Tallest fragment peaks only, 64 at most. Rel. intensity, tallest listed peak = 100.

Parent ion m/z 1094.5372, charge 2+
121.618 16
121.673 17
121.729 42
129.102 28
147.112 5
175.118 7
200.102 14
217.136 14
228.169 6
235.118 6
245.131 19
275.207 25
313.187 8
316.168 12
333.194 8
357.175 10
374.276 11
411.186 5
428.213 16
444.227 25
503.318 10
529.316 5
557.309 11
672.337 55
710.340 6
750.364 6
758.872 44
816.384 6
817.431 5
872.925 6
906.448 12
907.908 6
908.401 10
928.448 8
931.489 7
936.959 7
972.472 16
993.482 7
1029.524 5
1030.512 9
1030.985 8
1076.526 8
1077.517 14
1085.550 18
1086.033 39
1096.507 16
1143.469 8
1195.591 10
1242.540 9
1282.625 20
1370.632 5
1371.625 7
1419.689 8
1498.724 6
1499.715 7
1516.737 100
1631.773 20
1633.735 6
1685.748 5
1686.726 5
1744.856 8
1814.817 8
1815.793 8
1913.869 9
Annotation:
y1 +K	147.11
y2 +K	275.21
y3 +V	374.28
y4 +E	503.32
y7 +NAE	817.43
y8 +N	931.49
y10 +TY	1195.59
y11 +S	1282.63
y12 +H	1419.69
y12(2+)	710.34
y13 +P	1516.74
y13(2+)	758.87
y14 +D	1631.77
y14(2+)	816.38
y15 +L	1744.86
y15(2+)	872.93
y16(2+) +Q	936.96
y17(2+) +A	972.47
b2 +ML	245.13
b3 +A	316.17
b4 +Q	444.23
b5 +L	557.31
b6 +D	672.34
b8 +PH	906.45
b9 +S	993.48
b12 +TYN	1371.63
b15 +NAE	1685.75
b16 +E	1814.82
b16(2+)	907.91
b17 +V	1913.87
y1-18	129.10
y13-18	1498.72
y13-17	1499.72
y13-17(2+)	750.36
y16-17(2+)	928.45
b10-18	1076.53
a2	217.14
a5	529.32
parent-17(2+)	1086.03
AQ internal	200.10
VK internal	228.17
PH internal	235.12
LAQ internal	313.19
QLD internal	357.18
AQLD internal	428.21
Possible sequences:
* MLAQLDPHSTYNNAEEVKK	secure
Modifications: none | Elemental formula: C94H150N26O32S | Mass error: -1.4 ppm | Share of listed intensity explained: 76% | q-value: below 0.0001 | Order not shown by the fragments: M1-L2, T10-Y11, N13-E15

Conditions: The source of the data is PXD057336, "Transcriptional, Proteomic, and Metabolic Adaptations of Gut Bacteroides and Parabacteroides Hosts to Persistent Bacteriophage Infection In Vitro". Protease used: trypsin. How were the spectra acquired? On Orbitrap Exploris 480, using HCD.